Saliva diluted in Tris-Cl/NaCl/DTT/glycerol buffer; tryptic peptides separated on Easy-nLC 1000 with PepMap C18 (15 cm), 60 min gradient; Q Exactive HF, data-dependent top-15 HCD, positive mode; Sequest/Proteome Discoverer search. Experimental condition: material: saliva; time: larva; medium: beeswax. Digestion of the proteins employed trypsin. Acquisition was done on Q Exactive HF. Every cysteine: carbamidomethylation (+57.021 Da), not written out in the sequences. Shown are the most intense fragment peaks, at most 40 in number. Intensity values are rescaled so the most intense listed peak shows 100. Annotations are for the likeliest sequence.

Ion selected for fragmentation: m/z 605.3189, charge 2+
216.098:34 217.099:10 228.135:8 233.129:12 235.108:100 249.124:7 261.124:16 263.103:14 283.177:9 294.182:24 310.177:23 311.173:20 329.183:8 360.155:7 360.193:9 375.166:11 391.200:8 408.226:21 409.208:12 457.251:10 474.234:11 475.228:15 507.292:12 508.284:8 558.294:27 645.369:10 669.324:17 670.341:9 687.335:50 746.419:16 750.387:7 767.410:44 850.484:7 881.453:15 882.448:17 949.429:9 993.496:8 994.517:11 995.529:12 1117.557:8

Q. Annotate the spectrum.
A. {"b2+": 216.10, "y2+": 294.18, "b3-H2O+": 311.17, "b3+": 329.18, "internal-PYV": 360.19, "internal-NPY": 375.17, "y3-NH3+": 391.20, "y3+": 408.23, "internal-NPYV": 474.23, "y4+": 507.29, "y6-NH3+": 750.39, "y6+": 767.41, "y7+": 881.45}

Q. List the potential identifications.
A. NTLNPYVNFK
Confidence in the match: very high
Alternatives: none in contention

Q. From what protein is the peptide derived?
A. Apolipophorin isoform X1 (LOC113521068, A0A6J1X726), residues 1191 to 1200.

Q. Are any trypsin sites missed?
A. Zero.